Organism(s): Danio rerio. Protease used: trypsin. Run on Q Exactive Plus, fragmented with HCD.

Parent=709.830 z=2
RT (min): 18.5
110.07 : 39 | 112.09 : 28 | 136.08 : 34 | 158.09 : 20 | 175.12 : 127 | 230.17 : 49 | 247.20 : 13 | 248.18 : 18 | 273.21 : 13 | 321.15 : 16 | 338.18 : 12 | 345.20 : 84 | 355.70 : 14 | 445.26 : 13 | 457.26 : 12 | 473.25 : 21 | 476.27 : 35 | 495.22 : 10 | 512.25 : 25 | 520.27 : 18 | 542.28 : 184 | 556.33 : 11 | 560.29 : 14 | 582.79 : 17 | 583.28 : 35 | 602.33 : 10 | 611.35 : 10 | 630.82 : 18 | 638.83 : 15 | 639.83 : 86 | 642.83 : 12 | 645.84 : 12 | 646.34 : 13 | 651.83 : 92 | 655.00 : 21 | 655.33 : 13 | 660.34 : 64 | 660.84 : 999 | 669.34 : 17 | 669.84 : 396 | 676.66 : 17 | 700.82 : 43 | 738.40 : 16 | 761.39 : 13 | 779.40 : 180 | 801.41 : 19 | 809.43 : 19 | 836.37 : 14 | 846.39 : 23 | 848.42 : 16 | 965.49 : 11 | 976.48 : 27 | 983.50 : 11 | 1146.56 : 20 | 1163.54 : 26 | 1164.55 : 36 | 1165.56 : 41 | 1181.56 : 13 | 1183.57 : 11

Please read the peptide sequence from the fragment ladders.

The precursor ion at m/z 709.830 carries charge 2+, so its neutral mass is 1417.645 Da.

y-ion series, C-terminus onward, starting at 19.018 (water plus a proton):
y1 175.12: +156.10 = R
y2 338.18: +163.06 = Y
y4 512.25: +174.07 = a mass that would fit S + S
y5 583.28: +71.03 = A
y7 779.40: +196.12 = possibly P + V (order not shown)
Gap between the last y ion and the whole peptide (MH+): 639.25 = a gap that this step does not resolve

From the N-terminus, the b series, with one proton (1.007) as its origin:
b1 345.20: +344.19 = D with the terminal +229.16
b2 473.25: +128.05 = Q
b 836.37: +363.12 = a gap that this step does not resolve

From b 473.25, y 779.40 and the neutral mass: 167.01 = S(+79.97)

These singly charged ions give only part of the sequence: [+229.1629]-DQS[+79.9663](196.12 Da)A(174.07 Da)YR.

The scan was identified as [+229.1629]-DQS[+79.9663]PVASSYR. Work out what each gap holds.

Gap 196.12 -> PV (196.121)
Gap 174.07 -> SS (174.064)
The peptide's calculated mass is 1417.644 Da.

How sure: 99%
Labelled peaks: imm(R-NH3) (112.09), imm(Y) (136.08), y1-NH3+ (158.09), y1+ (175.12), intact tag (230.17), y2-NH3+ (321.15), y2+ (338.18), b1+ (345.20), a2+ (445.26), b2+ (473.25), y4-NH3+ (495.22), y4+ (512.25), b3-H3PO4+ (542.28), y5+ (583.28), p-H3PO4++ (660.84), p-H2O++ (700.82), b5-H3PO4+ (738.40), y7-H2O+ (761.39), y7+ (779.40), b6-H3PO4+ (809.43), b5+ (836.37), y8-H3PO4+ (848.42), y9-H3PO4+ (976.48), b8-H3PO4+ (983.50), b9-H3PO4+ (1146.56)